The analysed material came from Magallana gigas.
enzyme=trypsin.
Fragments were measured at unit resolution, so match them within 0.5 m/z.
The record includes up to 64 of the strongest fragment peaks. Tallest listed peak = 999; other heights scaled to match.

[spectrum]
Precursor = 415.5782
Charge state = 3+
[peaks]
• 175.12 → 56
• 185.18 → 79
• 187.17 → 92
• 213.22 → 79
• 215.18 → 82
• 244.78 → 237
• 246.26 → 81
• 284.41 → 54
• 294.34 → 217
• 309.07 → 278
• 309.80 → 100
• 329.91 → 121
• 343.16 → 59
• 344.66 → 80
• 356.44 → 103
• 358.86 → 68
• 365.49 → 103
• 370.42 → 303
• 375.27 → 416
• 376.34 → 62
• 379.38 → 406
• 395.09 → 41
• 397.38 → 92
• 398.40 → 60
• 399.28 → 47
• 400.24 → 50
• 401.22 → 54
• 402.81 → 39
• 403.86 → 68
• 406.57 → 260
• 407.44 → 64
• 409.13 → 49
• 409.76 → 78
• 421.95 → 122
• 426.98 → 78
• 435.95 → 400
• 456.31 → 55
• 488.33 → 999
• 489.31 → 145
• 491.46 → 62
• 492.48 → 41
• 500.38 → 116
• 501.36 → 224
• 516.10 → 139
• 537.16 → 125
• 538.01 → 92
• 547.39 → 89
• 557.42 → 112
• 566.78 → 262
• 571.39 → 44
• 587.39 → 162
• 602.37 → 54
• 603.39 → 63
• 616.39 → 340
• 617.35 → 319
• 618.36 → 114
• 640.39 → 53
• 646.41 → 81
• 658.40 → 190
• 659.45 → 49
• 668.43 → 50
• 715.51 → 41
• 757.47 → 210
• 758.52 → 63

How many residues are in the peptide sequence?
Number of residues: 11.

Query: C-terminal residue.
Arginine, R.

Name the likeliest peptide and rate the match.
* LKTDVTVLEAR (very strong)

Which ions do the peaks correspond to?
488.33 -> y4, 375.27 -> y3, 379.38 -> b7²⁺, 435.95 -> b8²⁺, 370.42 -> b7-H2O²⁺, 244.78 -> y4²⁺, 294.34 -> y5²⁺, 757.47 -> b7, 658.40 -> b6, 587.39 -> y5, 489.31 -> y4 iso1, 329.91 -> b6²⁺, 500.38 -> b9²⁺, 557.42 -> b5 or y10-H2O²⁺, 246.26 -> y2, 344.66 -> y6²⁺, 758.52 -> b7 iso1, 376.34 -> y3 iso1, 175.12 -> y1, 640.39 -> b6-H2O, 659.45 -> b6 iso1

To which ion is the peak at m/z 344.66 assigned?
At m/z 344.66: y6²⁺, corresponding to the last 6 residues (TVLEAR), charge 2+.